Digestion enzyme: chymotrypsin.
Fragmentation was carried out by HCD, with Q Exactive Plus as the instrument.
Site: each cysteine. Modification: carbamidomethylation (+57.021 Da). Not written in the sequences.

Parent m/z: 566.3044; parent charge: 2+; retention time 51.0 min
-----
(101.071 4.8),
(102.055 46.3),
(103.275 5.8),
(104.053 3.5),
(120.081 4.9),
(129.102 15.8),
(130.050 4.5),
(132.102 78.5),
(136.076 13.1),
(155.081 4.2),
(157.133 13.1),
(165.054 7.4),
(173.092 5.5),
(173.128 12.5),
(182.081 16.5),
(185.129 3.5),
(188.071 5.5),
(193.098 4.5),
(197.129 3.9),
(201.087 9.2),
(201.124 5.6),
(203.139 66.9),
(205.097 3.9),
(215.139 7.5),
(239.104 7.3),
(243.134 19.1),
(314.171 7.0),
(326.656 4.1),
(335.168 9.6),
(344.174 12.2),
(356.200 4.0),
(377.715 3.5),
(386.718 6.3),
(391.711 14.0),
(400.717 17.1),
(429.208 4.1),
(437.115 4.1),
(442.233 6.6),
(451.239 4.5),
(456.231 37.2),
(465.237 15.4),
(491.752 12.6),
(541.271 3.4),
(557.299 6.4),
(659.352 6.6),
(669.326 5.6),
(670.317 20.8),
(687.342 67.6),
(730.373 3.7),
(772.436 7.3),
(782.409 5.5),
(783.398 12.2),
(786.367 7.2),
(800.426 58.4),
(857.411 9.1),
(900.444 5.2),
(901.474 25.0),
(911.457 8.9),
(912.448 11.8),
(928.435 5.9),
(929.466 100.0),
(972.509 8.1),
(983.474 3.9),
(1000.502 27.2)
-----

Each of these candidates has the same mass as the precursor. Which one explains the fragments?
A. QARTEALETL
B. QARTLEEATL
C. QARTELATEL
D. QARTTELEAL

Choose D, QARTTELEAL. The b and y ion matches total 3 for A, 3 for B, 3 for C and 10 for D.

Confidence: firm
Fragment ions: 132.102 (y1); 203.139 (y2); 356.200 (b3); 687.342 (b6); 344.174 (b6(2+)); 800.426 (b7); 400.717 (b7(2+)); 929.466 (b8); 465.237 (b8(2+)); 1000.502 (b9); 185.129 (y2-H2O); 314.171 (y3-H2O); 541.271 (b5-NH3); 669.326 (b6-H2O); 670.317 (b6-NH3); 335.168 (b6-H2O(2+)); 782.409 (b7-H2O); 783.398 (b7-NH3); 391.711 (b7-H2O(2+)); 911.457 (b8-H2O); 912.448 (b8-NH3); 456.231 (b8-H2O(2+)); 983.474 (b9-NH3); 491.752 (b9-H2O(2+)); 101.071 (a1); 901.474 (a8); 972.509 (a9); 557.299 (precursor-H2O(2+)); 173.092 (EA-CO internal); 201.087 (EA internal); 215.139 (EL-CO internal); 243.134 (EL internal); 102.055 (imm. E)